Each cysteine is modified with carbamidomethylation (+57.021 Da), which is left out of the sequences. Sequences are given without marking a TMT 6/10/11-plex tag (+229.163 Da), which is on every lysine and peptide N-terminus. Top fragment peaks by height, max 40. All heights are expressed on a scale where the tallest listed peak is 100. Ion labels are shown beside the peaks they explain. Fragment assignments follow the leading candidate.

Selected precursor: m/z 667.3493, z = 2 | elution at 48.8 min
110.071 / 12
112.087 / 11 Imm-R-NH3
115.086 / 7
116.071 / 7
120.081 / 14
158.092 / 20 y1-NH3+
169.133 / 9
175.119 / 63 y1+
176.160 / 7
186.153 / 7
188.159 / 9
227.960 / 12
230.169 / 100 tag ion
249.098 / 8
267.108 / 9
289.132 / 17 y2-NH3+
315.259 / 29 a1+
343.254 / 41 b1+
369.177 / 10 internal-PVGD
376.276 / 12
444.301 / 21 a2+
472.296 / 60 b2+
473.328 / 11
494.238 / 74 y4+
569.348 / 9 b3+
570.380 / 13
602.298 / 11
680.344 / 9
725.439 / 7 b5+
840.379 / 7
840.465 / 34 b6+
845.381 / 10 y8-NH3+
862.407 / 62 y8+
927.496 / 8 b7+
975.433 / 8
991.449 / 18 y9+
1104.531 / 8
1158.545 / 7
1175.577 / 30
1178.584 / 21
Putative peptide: LEPVGDSTMR (prob. 0.90)
Modifications: only the fixed ones
Monoisotopic mass: 1332.6910 Da
Precursor error: -5.2 ppm
Explained intensity: 71%
Bonds covered: 7 of 9
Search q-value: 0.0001
Source protein: Titin (sls, Q9I7U4)
Protein positions: 914-923
Order not fixed by the main ion series: V4-G5, T8-M9

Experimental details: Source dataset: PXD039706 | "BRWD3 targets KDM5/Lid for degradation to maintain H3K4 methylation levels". The sample was taken from Drosophila melanogaster. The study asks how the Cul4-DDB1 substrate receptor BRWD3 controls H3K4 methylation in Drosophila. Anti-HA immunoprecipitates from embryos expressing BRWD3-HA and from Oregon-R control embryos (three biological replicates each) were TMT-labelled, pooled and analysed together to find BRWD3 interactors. The digesting enzyme was trypsin. The spectra come from Orbitrap Fusion, and fragmentation was by HCD.